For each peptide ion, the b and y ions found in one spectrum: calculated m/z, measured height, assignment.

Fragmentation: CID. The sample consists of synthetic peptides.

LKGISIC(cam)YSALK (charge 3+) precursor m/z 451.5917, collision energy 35
[
m/z 130.602 | int 10 | ion y2++
m/z 147.113 | int 35 | ion y1
m/z 242.186 | int 108 | ion b2
m/z 250.166 | int 8 | ion b5++
m/z 260.197 | int 44 | ion y2
m/z 291.168 | int 93 | ion y5++
m/z 299.208 | int 22 | ion b3
m/z 306.708 | int 204 | ion b6++
m/z 331.234 | int 65 | ion y3
m/z 371.184 | int 835 | ion y6++
m/z 386.723 | int 453 | ion b7++
m/z 412.292 | int 164 | ion b4
m/z 418.266 | int 266 | ion y4
m/z 427.726 | int 174 | ion y7++
m/z 468.255 | int 70 | ion b8++
m/z 471.242 | int 346 | ion y8++
m/z 499.324 | int 305 | ion b5
m/z 511.771 | int 37 | ion b9++
m/z 527.784 | int 15 | ion y9++
m/z 547.289 | int 158 | ion b10++
m/z 556.294 | int 171 | ion y10++
m/z 581.329 | int 1000 | ion y5
m/z 603.831 | int 83 | ion b11++
m/z 612.408 | int 368 | ion b6
m/z 620.342 | int 107 | ion y11++
m/z 741.360 | int 814 | ion y6
m/z 772.439 | int 59 | ion b7
m/z 854.444 | int 19 | ion y7
m/z 935.502 | int 4 | ion b8
m/z 941.476 | int 22 | ion y8
m/z 1093.571 | int 6 | ion b10
]

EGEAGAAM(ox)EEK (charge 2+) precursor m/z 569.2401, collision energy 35
[
m/z 276.155 | int 18 | ion y2
m/z 312.139 | int 12 | ion y5++
m/z 316.114 | int 58 | ion b3
m/z 347.657 | int 9 | ion y6++
m/z 387.151 | int 97 | ion b4
m/z 405.198 | int 60 | ion y3
m/z 411.687 | int 280 | ion y8++
m/z 504.719 | int 29 | ion y10++
m/z 515.210 | int 136 | ion b6
m/z 552.233 | int 1000 | ion y4
m/z 586.247 | int 87 | ion b7
m/z 623.271 | int 793 | ion y5
m/z 694.308 | int 291 | ion y6
m/z 733.282 | int 15 | ion b8
m/z 751.329 | int 660 | ion y7
m/z 822.366 | int 280 | ion y8
m/z 862.325 | int 36 | ion b9
m/z 991.367 | int 50 | ion b10
]

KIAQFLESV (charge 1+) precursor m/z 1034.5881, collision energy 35
[
m/z 313.223 | int 21 | ion b3
m/z 441.282 | int 26 | ion b4
m/z 447.245 | int 14 | ion y4
m/z 588.350 | int 168 | ion b5
m/z 594.313 | int 28 | ion y5
m/z 701.434 | int 390 | ion b6
m/z 722.372 | int 56 | ion y6
m/z 793.409 | int 50 | ion y7
m/z 830.477 | int 1000 | ion b7
m/z 906.493 | int 31 | ion y8
m/z 917.509 | int 750 | ion b8
]

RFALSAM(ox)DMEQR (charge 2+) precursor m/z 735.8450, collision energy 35
[
m/z 303.178 | int 462 | ion y2
m/z 304.177 | int 51 | ion b2
m/z 375.214 | int 45 | ion b3
m/z 397.205 | int 26 | ion b7++
m/z 413.165 | int 103 | ion y6++
m/z 432.220 | int 32 | ion y3
m/z 448.684 | int 37 | ion y7++
m/z 488.298 | int 77 | ion b4
m/z 492.200 | int 112 | ion y8++
m/z 520.239 | int 25 | ion b9++
m/z 548.742 | int 23 | ion y9++
m/z 563.261 | int 1000 | ion y4
m/z 575.330 | int 51 | ion b5
m/z 584.260 | int 31 | ion y10++
m/z 646.367 | int 98 | ion b6
m/z 657.794 | int 63 | ion y11++
m/z 678.288 | int 73 | ion y5
m/z 793.403 | int 54 | ion b7
m/z 825.323 | int 17 | ion y6
m/z 896.360 | int 23 | ion y7
m/z 908.429 | int 725 | ion b8
m/z 983.392 | int 31 | ion y8
m/z 1039.470 | int 39 | ion b9
m/z 1096.476 | int 22 | ion y9
m/z 1167.513 | int 33 | ion y10
m/z 1168.513 | int 519 | ion b10
m/z 1296.571 | int 215 | ion b11
m/z 1314.582 | int 72 | ion y11
]

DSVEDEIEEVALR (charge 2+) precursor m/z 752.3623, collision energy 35
[
m/z 288.203 | int 289 | ion y2
m/z 302.135 | int 42 | ion b3
m/z 359.240 | int 600 | ion y3
m/z 415.243 | int 30 | ion y7++
m/z 431.177 | int 96 | ion b4
m/z 458.309 | int 312 | ion y4
m/z 537.277 | int 35 | ion y9++
m/z 546.204 | int 118 | ion b5
m/z 587.351 | int 446 | ion y5
m/z 601.799 | int 119 | ion y10++
m/z 651.333 | int 244 | ion y11++
m/z 675.247 | int 262 | ion b6
m/z 694.849 | int 546 | ion y12++
m/z 716.394 | int 1000 | ion y6
m/z 788.331 | int 341 | ion b7
m/z 829.478 | int 488 | ion y7
m/z 917.373 | int 240 | ion b8
m/z 958.520 | int 290 | ion y8
m/z 1046.416 | int 241 | ion b9
m/z 1073.547 | int 551 | ion y9
m/z 1145.484 | int 395 | ion b10
m/z 1202.590 | int 395 | ion y10
m/z 1216.522 | int 275 | ion b11
m/z 1301.658 | int 33 | ion y11
m/z 1329.606 | int 177 | ion b12
m/z 1388.690 | int 3 | ion y12
]

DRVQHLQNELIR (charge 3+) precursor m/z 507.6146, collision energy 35
[
m/z 175.119 | int 85 | ion y1
m/z 186.106 | int 1 | ion b3++
m/z 201.147 | int 3 | ion y3++
m/z 250.135 | int 3 | ion b4++
m/z 272.135 | int 27 | ion b2
m/z 288.203 | int 64 | ion y2
m/z 318.664 | int 428 | ion b5++
m/z 322.690 | int 5 | ion y5++
m/z 371.204 | int 26 | ion b3
m/z 375.206 | int 260 | ion b6++
m/z 386.719 | int 30 | ion y6++
m/z 401.287 | int 164 | ion y3
m/z 439.236 | int 518 | ion b7++
m/z 443.261 | int 257 | ion y7++
m/z 496.257 | int 356 | ion b8++
m/z 499.262 | int 336 | ion b4
m/z 530.330 | int 150 | ion y4
m/z 560.778 | int 345 | ion b9++
m/z 575.820 | int 6 | ion y9++
m/z 617.320 | int 289 | ion b10++
m/z 625.354 | int 54 | ion y10++
m/z 636.321 | int 1000 | ion b5
m/z 644.373 | int 874 | ion y5
m/z 673.862 | int 101 | ion b11++
m/z 703.405 | int 2 | ion y11++
m/z 749.405 | int 164 | ion b6
m/z 772.431 | int 760 | ion y6
m/z 877.464 | int 24 | ion b7
m/z 885.515 | int 170 | ion y7
m/z 991.507 | int 2 | ion b8
m/z 1022.574 | int 9 | ion y8
m/z 1120.549 | int 1 | ion b9
m/z 1233.633 | int 1 | ion b10
]

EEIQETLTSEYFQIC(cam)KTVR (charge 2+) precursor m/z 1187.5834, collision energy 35
[
m/z 372.177 | int 31 | ion b3
m/z 375.235 | int 75 | ion y3
m/z 500.235 | int 26 | ion b4
m/z 503.330 | int 89 | ion y4
m/z 629.278 | int 67 | ion b5
m/z 663.361 | int 512 | ion y5
m/z 672.342 | int 7 | ion y10++
m/z 730.325 | int 73 | ion b6
m/z 766.382 | int 24 | ion y12++
m/z 776.445 | int 299 | ion y6
m/z 822.924 | int 59 | ion y13++
m/z 843.409 | int 66 | ion b7
m/z 873.448 | int 123 | ion y14++
m/z 904.503 | int 472 | ion y7
m/z 937.969 | int 227 | ion y15++
m/z 944.457 | int 89 | ion b8
m/z 1000.469 | int 14 | ion b16++
m/z 1001.999 | int 340 | ion y16++
m/z 1031.489 | int 35 | ion b9
m/z 1050.993 | int 19 | ion b17++
m/z 1051.572 | int 564 | ion y8
m/z 1058.541 | int 532 | ion y17++
m/z 1100.528 | int 34 | ion b18++
m/z 1123.062 | int 111 | ion y18++
m/z 1160.532 | int 213 | ion b10
m/z 1214.635 | int 742 | ion y9
m/z 1323.595 | int 41 | ion b11
m/z 1343.678 | int 517 | ion y10
m/z 1430.710 | int 917 | ion y11
m/z 1470.663 | int 44 | ion b12
m/z 1531.757 | int 1000 | ion y12
m/z 1598.722 | int 15 | ion b13
m/z 1644.841 | int 269 | ion y13
m/z 1711.806 | int 63 | ion b14
m/z 1745.889 | int 285 | ion y14
m/z 1871.837 | int 8 | ion b15
m/z 1874.932 | int 95 | ion y15
]

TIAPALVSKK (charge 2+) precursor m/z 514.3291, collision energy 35
[
m/z 147.113 | int 3 | ion y1
m/z 215.139 | int 316 | ion b2
m/z 275.208 | int 5 | ion y2
m/z 286.176 | int 171 | ion b3
m/z 323.218 | int 5 | ion y6++
m/z 362.240 | int 48 | ion y3
m/z 371.745 | int 139 | ion y7++
m/z 383.229 | int 4 | ion b4
m/z 407.263 | int 1000 | ion y8++
m/z 441.276 | int 1 | ion b9++
m/z 454.266 | int 5 | ion b5
m/z 461.308 | int 42 | ion y4
m/z 463.805 | int 39 | ion y9++
m/z 567.350 | int 12 | ion b6
m/z 574.392 | int 28 | ion y5
m/z 645.429 | int 40 | ion y6
m/z 666.419 | int 13 | ion b7
m/z 742.482 | int 727 | ion y7
m/z 753.451 | int 5 | ion b8
m/z 813.519 | int 811 | ion y8
m/z 881.545 | int 12 | ion b9
m/z 926.603 | int 4 | ion y9
]

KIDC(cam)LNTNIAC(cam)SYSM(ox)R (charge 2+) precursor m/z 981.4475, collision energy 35
[
m/z 322.154 | int 48 | ion y2
m/z 357.213 | int 231 | ion b3
m/z 409.186 | int 106 | ion y3
m/z 480.234 | int 6 | ion b8++
m/z 502.220 | int 13 | ion y8++
m/z 517.244 | int 32 | ion b4
m/z 559.242 | int 8 | ion y9++
m/z 572.250 | int 90 | ion y4
m/z 572.295 | int 90 | ion b10++
m/z 630.328 | int 145 | ion b5
m/z 652.310 | int 9 | ion b11++
m/z 659.282 | int 288 | ion y5
m/z 666.787 | int 16 | ion y11++
m/z 695.826 | int 13 | ion b12++
m/z 723.329 | int 8 | ion y12++
m/z 744.371 | int 152 | ion b6
m/z 777.358 | int 56 | ion b13++
m/z 803.345 | int 42 | ion y13++
m/z 819.312 | int 459 | ion y6
m/z 845.419 | int 106 | ion b7
m/z 860.858 | int 43 | ion y14++
m/z 890.349 | int 1000 | ion y7
m/z 894.392 | int 19 | ion b15++
m/z 917.400 | int 431 | ion y15++
m/z 959.461 | int 252 | ion b8
m/z 1003.434 | int 240 | ion y8
m/z 1072.546 | int 465 | ion b9
m/z 1117.476 | int 350 | ion y9
m/z 1143.583 | int 224 | ion b10
m/z 1218.524 | int 390 | ion y10
m/z 1303.613 | int 172 | ion b11
m/z 1332.567 | int 482 | ion y11
m/z 1390.645 | int 79 | ion b12
m/z 1445.651 | int 104 | ion y12
m/z 1553.709 | int 137 | ion b13
m/z 1605.682 | int 398 | ion y13
m/z 1640.741 | int 51 | ion b14
m/z 1720.709 | int 127 | ion y14
m/z 1787.776 | int 65 | ion b15
m/z 1833.793 | int 38 | ion y15
]

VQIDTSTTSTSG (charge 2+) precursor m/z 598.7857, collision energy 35
[
m/z 228.134 | int 243 | ion b2
m/z 264.119 | int 96 | ion y3
m/z 341.218 | int 453 | ion b3
m/z 351.151 | int 252 | ion y4
m/z 452.199 | int 533 | ion y5
m/z 456.245 | int 230 | ion b4
m/z 553.246 | int 747 | ion y6
m/z 557.293 | int 1000 | ion b5
m/z 640.278 | int 996 | ion y7
m/z 644.325 | int 424 | ion b6
m/z 741.326 | int 225 | ion y8
m/z 745.373 | int 363 | ion b7
m/z 846.420 | int 491 | ion b8
m/z 856.353 | int 625 | ion y9
m/z 933.452 | int 248 | ion b9
m/z 969.437 | int 128 | ion y10
m/z 1034.500 | int 281 | ion b10
m/z 1097.496 | int 2 | ion y11
]

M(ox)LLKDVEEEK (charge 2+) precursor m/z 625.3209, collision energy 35
[
m/z 261.127 | int 309 | ion b2
m/z 276.155 | int 458 | ion y2
m/z 358.704 | int 17 | ion b6++
m/z 374.211 | int 608 | ion b3
m/z 405.198 | int 281 | ion y3
m/z 423.225 | int 18 | ion b7++
m/z 438.719 | int 63 | ion y7++
m/z 487.747 | int 26 | ion b8++
m/z 495.261 | int 238 | ion y8++
m/z 502.306 | int 67 | ion b4
m/z 534.241 | int 203 | ion y4
m/z 551.803 | int 89 | ion y9++
m/z 552.268 | int 89 | ion b9++
m/z 617.333 | int 588 | ion b5
m/z 633.309 | int 520 | ion y5
m/z 716.401 | int 158 | ion b6
m/z 748.336 | int 878 | ion y6
m/z 845.444 | int 445 | ion b7
m/z 876.431 | int 1000 | ion y7
m/z 974.486 | int 942 | ion b8
m/z 989.515 | int 860 | ion y8
m/z 1102.599 | int 80 | ion y9
m/z 1103.529 | int 405 | ion b9
]

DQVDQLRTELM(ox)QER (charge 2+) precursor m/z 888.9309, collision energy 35
[
m/z 304.162 | int 9 | ion y2
m/z 343.161 | int 7 | ion b3
m/z 432.220 | int 18 | ion y3
m/z 458.188 | int 7 | ion b4
m/z 543.265 | int 4 | ion b9++
m/z 579.255 | int 12 | ion y4
m/z 586.247 | int 3 | ion b5
m/z 596.311 | int 9 | ion y9++
m/z 599.807 | int 5 | ion b10++
m/z 660.340 | int 570 | ion y10++
m/z 692.340 | int 68 | ion y5
m/z 699.331 | int 13 | ion b6
m/z 717.854 | int 25 | ion y11++
m/z 767.388 | int 15 | ion y12++
m/z 821.382 | int 31 | ion y6
m/z 831.417 | int 1000 | ion y13++
m/z 855.432 | int 42 | ion b7
m/z 922.430 | int 37 | ion y7
m/z 956.480 | int 14 | ion b8
m/z 1078.531 | int 4 | ion y8
m/z 1085.522 | int 132 | ion b9
m/z 1198.606 | int 32 | ion b10
m/z 1345.642 | int 14 | ion b11
m/z 1434.701 | int 2 | ion y11
m/z 1473.700 | int 9 | ion b12
m/z 1602.743 | int 52 | ion b13
m/z 1661.828 | int 1 | ion y13
]

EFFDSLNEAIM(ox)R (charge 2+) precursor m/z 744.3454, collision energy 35
[
m/z 277.118 | int 96 | ion b2
m/z 322.154 | int 587 | ion y2
m/z 375.184 | int 23 | ion y6++
m/z 424.187 | int 83 | ion b3
m/z 431.726 | int 23 | ion y7++
m/z 435.238 | int 690 | ion y3
m/z 475.242 | int 256 | ion y8++
m/z 506.276 | int 1000 | ion y4
m/z 532.756 | int 95 | ion y9++
m/z 539.214 | int 125 | ion b4
m/z 606.290 | int 690 | ion y10++
m/z 626.246 | int 153 | ion b5
m/z 635.318 | int 649 | ion y5
m/z 679.824 | int 212 | ion y11++
m/z 739.330 | int 9 | ion b6
m/z 749.361 | int 313 | ion y6
m/z 853.373 | int 187 | ion b7
m/z 862.445 | int 581 | ion y7
m/z 949.477 | int 863 | ion y8
m/z 982.415 | int 303 | ion b8
m/z 1053.452 | int 225 | ion b9
m/z 1064.504 | int 778 | ion y9
m/z 1166.536 | int 251 | ion b10
m/z 1211.573 | int 427 | ion y10
m/z 1313.572 | int 218 | ion b11
]

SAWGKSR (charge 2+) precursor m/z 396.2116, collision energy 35
[
m/z 159.076 | int 214 | ion b2
m/z 175.119 | int 23 | ion y1
m/z 224.137 | int 1 | ion y4++
m/z 262.151 | int 64 | ion y2
m/z 265.640 | int 4 | ion b5++
m/z 309.156 | int 195 | ion b6++
m/z 317.177 | int 1000 | ion y5++
m/z 345.156 | int 47 | ion b3
m/z 352.696 | int 122 | ion y6++
m/z 390.246 | int 79 | ion y3
m/z 402.177 | int 25 | ion b4
m/z 447.267 | int 419 | ion y4
m/z 530.272 | int 18 | ion b5
m/z 617.304 | int 15 | ion b6
m/z 633.347 | int 262 | ion y5
m/z 704.384 | int 11 | ion y6
]